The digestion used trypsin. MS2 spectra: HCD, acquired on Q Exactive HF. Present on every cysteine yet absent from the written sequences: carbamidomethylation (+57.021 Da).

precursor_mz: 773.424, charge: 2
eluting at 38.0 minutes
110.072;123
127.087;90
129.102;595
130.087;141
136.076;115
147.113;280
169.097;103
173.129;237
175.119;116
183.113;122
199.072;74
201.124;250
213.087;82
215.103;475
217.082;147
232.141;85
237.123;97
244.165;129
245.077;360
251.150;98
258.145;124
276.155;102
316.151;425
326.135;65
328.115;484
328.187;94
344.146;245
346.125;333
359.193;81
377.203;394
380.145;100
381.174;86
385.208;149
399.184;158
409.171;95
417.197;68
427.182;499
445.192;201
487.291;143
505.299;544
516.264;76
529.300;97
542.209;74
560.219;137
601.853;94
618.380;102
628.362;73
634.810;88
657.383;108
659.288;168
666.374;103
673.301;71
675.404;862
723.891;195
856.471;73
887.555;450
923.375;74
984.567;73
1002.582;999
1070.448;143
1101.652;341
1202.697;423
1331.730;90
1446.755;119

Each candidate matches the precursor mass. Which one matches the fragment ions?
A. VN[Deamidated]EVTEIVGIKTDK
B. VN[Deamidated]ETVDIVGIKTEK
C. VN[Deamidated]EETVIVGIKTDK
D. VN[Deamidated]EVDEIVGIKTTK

Select B (VN[Deamidated]ETVDIVGIKTEK). Per candidate, the matched b and y ions number 11 for A, 19 for B, 10 for C and 9 for D.

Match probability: 99%
Ions assigned:
147.113,y1
276.155,y2
377.203,y3
505.299,y4
618.380,y5
675.404,y6
887.555,y8
1002.582,y9
1101.652,y10
1202.697,y11
601.853,y11(2+)
1331.730,y12
666.374,y12(2+)
1446.755,y13
723.891,y13(2+)
215.103,b2
344.146,b3
445.192,b4
659.288,b6
129.102,y1-18
130.087,y1-17
258.145,y2-18
359.193,y3-18
487.291,y4-18
984.567,y9-18
326.135,b3-18
427.182,b4-18
316.151,a3
417.197,a4
173.129,TV-28 internal
183.113,TV-18 internal
201.124,TV internal
217.082,N[Deamidated]E-28 internal
245.077,N[Deamidated]E internal
328.115,N[Deamidated]ET-18 internal
328.187,VDI internal
346.125,N[Deamidated]ET internal
385.208,DIVG internal